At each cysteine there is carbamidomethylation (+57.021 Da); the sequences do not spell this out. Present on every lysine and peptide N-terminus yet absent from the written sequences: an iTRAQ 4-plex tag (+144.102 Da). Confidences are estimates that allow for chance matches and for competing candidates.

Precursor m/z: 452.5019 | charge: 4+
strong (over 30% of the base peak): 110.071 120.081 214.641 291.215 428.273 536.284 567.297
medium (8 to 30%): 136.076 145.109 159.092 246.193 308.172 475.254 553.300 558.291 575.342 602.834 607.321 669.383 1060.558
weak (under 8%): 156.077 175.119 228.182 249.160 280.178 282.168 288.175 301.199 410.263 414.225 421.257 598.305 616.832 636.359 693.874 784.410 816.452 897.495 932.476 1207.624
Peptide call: YLN[+0.9840]AWRPSVFHK (confidence 99%)
Assigned peaks: 110.071 [immonium H], 120.081 [immonium F], 136.076 [immonium Y], 145.109 [intact tag], 159.092 [immonium W], 214.641 [y(2)++], 280.178 [a(1)], 288.175 [y(3)++], 291.215 [y(1)], 308.172 [b(1)], 410.263 [y(2)-H2O], 414.225 [internal AWR], 421.257 [b(2)], 428.273 [y(2)], 475.254 [b(6)++], 536.284 [b(3)], 558.291 [b(8)-H2O++], 567.297 [b(8)++], 575.342 [y(3)], 607.321 [b(4)], 616.832 [b(9)++], 636.359 [y(9)++], 693.874 [y(10)++], 932.476 [b(6)-NH3]

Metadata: The sample originates from Mus musculus. Conditions of this sample: material: sperm; itraq mix: Cmtm4 knockout and wild type. Digestion: trypsin. Instrument for these spectra: Q Exactive.